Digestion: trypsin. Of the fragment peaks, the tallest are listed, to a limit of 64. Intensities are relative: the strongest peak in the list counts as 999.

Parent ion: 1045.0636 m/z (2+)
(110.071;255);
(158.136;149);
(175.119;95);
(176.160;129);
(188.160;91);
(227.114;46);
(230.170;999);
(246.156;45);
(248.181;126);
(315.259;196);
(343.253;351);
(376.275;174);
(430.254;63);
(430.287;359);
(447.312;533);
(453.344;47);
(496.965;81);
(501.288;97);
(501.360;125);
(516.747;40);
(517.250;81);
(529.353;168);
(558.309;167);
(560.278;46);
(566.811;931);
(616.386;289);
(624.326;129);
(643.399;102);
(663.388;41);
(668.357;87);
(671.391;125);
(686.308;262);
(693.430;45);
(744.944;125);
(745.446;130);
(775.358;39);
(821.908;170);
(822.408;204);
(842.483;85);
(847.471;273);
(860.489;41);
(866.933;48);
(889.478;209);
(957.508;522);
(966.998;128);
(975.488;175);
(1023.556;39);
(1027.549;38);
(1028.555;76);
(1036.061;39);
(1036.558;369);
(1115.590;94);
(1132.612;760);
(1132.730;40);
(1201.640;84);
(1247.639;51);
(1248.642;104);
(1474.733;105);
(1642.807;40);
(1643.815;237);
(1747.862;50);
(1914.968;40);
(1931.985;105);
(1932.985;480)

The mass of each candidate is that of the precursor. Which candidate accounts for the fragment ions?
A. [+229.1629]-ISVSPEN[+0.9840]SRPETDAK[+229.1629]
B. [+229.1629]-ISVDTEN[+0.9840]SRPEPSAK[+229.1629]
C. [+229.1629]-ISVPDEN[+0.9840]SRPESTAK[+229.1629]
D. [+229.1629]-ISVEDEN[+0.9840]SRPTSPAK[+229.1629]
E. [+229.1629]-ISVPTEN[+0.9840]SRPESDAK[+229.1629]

[+229.1629]-ISVSPEN[+0.9840]SRPETDAK[+229.1629], listed as A. b and y ion matches: 16 for A, 7 for B, 7 for C, 7 for D and 7 for E.

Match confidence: near certain
Annotation:
230.170  cleaved tag
315.259  a1
343.253  b1
376.275  y1
430.287  b2
447.312  y2
501.360  a3
529.353  b3
566.811  y8^2
616.386  b4
624.326  y9^2
663.388  y4
821.908  b13^2
822.408  b13^2 iso1
842.483  b6
889.478  y6
957.508  b7
1028.555  y7-NH3
1036.061  p-H2O^2
1115.590  y8-NH3
1132.612  y8
1247.639  y9
1642.807  b13